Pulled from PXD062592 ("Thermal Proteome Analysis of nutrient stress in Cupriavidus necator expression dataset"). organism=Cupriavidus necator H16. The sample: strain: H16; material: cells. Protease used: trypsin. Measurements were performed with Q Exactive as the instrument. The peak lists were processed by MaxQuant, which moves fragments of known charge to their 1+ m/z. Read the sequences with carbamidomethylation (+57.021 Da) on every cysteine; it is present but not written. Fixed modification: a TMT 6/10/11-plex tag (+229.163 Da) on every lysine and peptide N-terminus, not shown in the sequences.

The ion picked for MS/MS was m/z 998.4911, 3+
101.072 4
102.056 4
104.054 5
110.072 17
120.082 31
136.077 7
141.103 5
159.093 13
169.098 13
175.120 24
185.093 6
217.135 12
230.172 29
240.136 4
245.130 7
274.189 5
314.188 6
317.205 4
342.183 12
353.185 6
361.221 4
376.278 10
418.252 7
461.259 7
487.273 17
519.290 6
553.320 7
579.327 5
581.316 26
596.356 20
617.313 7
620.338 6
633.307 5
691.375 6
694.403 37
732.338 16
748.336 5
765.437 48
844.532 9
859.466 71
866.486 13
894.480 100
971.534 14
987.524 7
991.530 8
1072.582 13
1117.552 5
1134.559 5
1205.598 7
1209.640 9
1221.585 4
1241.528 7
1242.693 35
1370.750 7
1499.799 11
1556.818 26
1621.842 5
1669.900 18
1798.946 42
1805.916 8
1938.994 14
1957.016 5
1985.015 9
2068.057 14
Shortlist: {"STYIAEPPFFQDFSM[+15.9949]QPAATSASVR": "99%"}
Modified residues: oxidation on M15 | Molecular formula: C132[13C]4H202N31[15N]O42S | Monoisotopic mass: 2992.4480 Da | Mass error: +1.2 ppm | Matched intensity: 59% | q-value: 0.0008 | Taxon: Cupriavidus necator | Observed mass: 2992.451 Da
Peaks accounted for:
- b6, 894.48
- y9, 859.47
- b5, 765.44
- b4, 694.40
- immonium F, 120.08
- tag ion, 230.17
- b3, 581.32
- y1, 175.12
- int PPFFQD, 732.34
- a6, 866.49
- int PA, 169.10
- int PF-CO, 217.14
- int PPF, 342.18
- b7, 991.53
- b2, 418.25
- immonium Y, 136.08
- int PF, 245.13
- int PPFFQ, 617.31
- y10, 987.52
- a3, 553.32
- y5, 519.29
- y6, 620.34
- y7, 691.38
- y2, 274.19
- int PA-CO, 141.10
- y11, 1134.56
- immonium M, 104.05
- y12, 1221.59
- immonium E, 102.06
- immonium Q, 101.07
- int PAA, 240.14
- b1, 317.21
- y3, 361.22